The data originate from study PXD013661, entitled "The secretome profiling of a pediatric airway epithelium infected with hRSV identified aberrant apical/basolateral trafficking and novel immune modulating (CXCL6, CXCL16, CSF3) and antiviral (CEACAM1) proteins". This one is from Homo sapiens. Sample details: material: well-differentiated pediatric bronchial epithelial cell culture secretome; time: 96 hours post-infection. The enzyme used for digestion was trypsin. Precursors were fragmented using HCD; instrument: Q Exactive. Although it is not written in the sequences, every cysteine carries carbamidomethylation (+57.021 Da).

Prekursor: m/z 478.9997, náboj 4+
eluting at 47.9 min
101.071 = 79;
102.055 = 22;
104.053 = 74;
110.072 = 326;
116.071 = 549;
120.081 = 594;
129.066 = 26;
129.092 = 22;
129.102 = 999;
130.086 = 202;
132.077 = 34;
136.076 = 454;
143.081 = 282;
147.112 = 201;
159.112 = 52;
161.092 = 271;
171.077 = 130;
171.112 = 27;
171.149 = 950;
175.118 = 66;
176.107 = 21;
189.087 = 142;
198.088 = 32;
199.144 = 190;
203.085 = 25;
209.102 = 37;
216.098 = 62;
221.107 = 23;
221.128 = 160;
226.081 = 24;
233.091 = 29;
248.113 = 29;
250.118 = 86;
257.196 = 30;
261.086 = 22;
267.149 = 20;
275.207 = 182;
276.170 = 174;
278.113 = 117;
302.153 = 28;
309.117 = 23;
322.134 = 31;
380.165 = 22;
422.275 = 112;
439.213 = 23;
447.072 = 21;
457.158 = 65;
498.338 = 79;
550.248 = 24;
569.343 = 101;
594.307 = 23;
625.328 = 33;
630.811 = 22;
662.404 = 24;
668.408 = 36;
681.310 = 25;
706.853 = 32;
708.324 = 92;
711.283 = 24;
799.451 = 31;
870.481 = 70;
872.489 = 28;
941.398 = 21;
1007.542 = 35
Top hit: VVSTNYNQHAMVFFKK, near certain, 99%
PTMs: none; Chemical formula: C88H133N23O23S; Precursor mass error: +1.6 ppm
Assigned peaks:
mz,ion
101.071,immonium Q
104.053,immonium M
110.072,immonium H
120.081,immonium F
129.102,y1-H2O
130.086,y1-NH3
136.076,immonium Y
147.112,y1
161.092,ST-CO internal
171.077,ST-H2O internal
171.149,a2
189.087,ST internal
198.088,TN-H2O internal
199.144,b2
203.085,AM internal
209.102,HA internal
216.098,TN internal
250.118,NY-CO internal
257.196,y2-H2O
275.207,y2
276.170,FK internal
278.113,NY internal
302.153,AMV internal
380.165,NQH internal
422.275,y3
439.213,HAMV internal
569.343,y4
625.328,y10^2
668.408,y5
706.853,y11^2
799.451,y6
870.481,y7
1007.542,y8